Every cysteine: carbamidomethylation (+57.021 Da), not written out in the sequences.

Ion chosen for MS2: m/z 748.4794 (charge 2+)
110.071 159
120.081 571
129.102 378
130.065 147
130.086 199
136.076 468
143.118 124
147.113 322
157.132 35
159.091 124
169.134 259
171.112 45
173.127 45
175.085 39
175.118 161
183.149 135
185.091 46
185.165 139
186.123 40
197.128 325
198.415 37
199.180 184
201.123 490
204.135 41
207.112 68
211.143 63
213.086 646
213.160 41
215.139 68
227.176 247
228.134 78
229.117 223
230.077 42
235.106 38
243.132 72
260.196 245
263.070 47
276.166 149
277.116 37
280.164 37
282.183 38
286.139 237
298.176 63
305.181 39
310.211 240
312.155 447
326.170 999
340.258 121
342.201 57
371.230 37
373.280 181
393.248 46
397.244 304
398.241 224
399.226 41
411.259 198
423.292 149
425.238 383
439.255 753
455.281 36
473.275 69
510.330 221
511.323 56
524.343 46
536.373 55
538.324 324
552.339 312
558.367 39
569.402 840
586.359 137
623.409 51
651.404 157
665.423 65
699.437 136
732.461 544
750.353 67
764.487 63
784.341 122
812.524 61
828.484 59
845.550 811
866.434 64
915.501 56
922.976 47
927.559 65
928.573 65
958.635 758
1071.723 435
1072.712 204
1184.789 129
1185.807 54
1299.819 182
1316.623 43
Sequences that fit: {"VPDLLILYPVIIK": 0.99}
Elemental formula: C75H126N14O17; Mass error: +1.1 ppm; Intensity explained: 73%; Bond coverage: 10 of 12; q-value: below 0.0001; Protein match: Protein CIP2A (A0A7M7GB22); Taxon: Nasonia vitripennis; Order not fixed by the main ion series: V1-P2, P9-V10
Ion assignments: 129.10 [y1-18] | 130.09 [y1-17] | 136.08 [imm Y] | 147.11 [y1] | 169.13 [a2] | 185.09 [internal PD-28] | 185.17 [internal VI-28] | 197.13 [b2] | 199.18 [internal LL-28] | 201.12 [internal DL-28] | 213.09 [internal PD] | 213.16 [internal VI] | 227.18 [internal LL] | 229.12 [internal DL] | 260.20 [y2] | 310.21 [internal PVI] | 312.16 [b3] | 326.17 [internal PDL] | 340.26 [internal LLI] | 342.20 [internal DLL] | 373.28 [y3] | 397.24 [a4] | 423.29 [internal PVII] | 425.24 [b4] | 439.26 [internal PDLL] | 473.28 [internal LYPV] | 510.33 [a5] | 538.32 [b5] | 552.34 [internal PDLLI] | 569.40 [y5] | 623.41 [a6] | 651.40 [b6] | 665.42 [internal PDLLIL] | 732.46 [y6] | 764.49 [b7] | 845.55 [y7] | 927.56 [b8] | 958.64 [y8] | 1071.72 [y9] | 1184.79 [y10] | 1299.82 [y11]

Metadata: Biological source: Nasonia vitripennis. Proteolytic enzyme: trypsin. The data come from Q Exactive HF.